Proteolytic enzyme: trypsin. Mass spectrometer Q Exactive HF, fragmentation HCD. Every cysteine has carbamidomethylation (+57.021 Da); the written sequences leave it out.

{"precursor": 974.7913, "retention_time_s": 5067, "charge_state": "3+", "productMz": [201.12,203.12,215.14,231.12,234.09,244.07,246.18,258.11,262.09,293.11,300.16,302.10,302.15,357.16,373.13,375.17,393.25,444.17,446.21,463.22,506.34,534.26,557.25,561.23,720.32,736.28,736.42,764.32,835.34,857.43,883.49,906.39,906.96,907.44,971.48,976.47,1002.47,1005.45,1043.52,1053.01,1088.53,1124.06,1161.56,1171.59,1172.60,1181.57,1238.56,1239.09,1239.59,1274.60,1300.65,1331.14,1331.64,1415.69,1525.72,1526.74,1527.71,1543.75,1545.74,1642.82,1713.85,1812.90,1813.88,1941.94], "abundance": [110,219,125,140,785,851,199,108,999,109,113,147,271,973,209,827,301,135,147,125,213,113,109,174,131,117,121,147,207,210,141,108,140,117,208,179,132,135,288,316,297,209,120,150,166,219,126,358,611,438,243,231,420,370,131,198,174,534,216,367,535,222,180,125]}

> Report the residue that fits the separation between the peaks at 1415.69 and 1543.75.
It works out to 128.06, which fits glutamine (Q) (residue mass 128.06).

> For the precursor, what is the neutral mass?
With 1.00728 as the proton mass, (m/z − 1.00728) × 3 = 2921.352 Da.

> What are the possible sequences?
CTLADDAAYEVAVQDEKCFTELFVK [99%]

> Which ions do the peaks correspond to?
internal TL: 215.14
a2: 234.09
b2-H2O: 244.07
y2: 246.18
internal DAA: 258.11
b2: 262.09
internal YE: 293.11
internal LAD: 300.16
internal ADD: 302.10
b3-H2O: 357.16
internal QDE: 373.13
b3: 375.17
y3: 393.25
b4: 446.21
internal AYEV: 463.22
y4: 506.34
b5: 561.23
y6: 736.42
y14++: 857.43
y7: 883.49
y15++: 906.96
y16++: 971.48
y8: 1043.52
y17++: 1053.01
y18++: 1088.53
y19++: 1124.06
y20++: 1181.57
y21++: 1239.09
y21++ M+1: 1239.59
y22++: 1274.60
y10: 1300.65
y23++: 1331.14
y23++ M+1: 1331.64
y11: 1415.69
y12-H2O: 1525.72
y12-NH3: 1526.74
y12: 1543.75
y13: 1642.82
y14: 1713.85
y15: 1812.90
y16: 1941.94

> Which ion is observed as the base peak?
It is b2 at m/z 262.09: the first 2 residues (CT), charge 1+.